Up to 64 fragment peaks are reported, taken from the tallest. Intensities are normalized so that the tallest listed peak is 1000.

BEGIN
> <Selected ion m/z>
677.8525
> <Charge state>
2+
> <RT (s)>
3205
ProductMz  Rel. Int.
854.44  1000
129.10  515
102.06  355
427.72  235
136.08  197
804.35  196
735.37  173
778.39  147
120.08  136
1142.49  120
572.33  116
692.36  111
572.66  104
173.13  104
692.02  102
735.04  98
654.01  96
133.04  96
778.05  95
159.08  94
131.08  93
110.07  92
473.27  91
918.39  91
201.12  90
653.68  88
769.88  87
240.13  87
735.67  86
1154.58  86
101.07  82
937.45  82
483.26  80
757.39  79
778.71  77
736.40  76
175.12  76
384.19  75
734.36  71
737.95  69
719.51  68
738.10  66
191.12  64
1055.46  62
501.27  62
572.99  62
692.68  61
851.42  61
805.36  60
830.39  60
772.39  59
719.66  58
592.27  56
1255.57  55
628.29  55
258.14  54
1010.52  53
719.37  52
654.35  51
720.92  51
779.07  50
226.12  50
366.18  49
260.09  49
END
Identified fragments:
175.12 → y1 +R
757.39 → y6
854.44 → y7 +P
427.72 → y7^2+
1010.52 → y9 +GV
1154.58 → y11 +GS
201.12 → b2 +SL
258.14 → b3 +G
501.27 → b6 +SGV
240.13 → b3-H2O
384.19 → b5-H2O
483.26 → b6-H2O
173.13 → a2
473.27 → a6
101.07 → immonium Q
102.06 → immonium E
Best match: SLGSGVPPEDIQR
Match confidence: very high, 99%
Modified residues: none
Calculated monoisotopic mass: 1353.6888 Da
Precursor error: +1.2 ppm
Backbone bonds with an ion: 6 of 12
Observed mass: 1353.690 Da
Looks chimeric with: ASGDYAIVISHNPDNDTSR (3+), giving b2 159.08, y5 592.27, y7 804.35, y8 918.39, y9 1055.46, y10 1142.49, y11 1255.57

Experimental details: Bead-beating lysis in 5% SDS, S-Trap digestion with trypsin, 1 µg peptides on 75 cm PepMap C18 nanoLC, 140 min gradient, Orbitrap Exploris 480 DDA top-15. Recorded for this sample: material: tempeh; extract: SDS lysate, S-Trap tryptic peptides. Protease for the digest: trypsin. Precursors were fragmented using HCD; instrument: Orbitrap Exploris 480.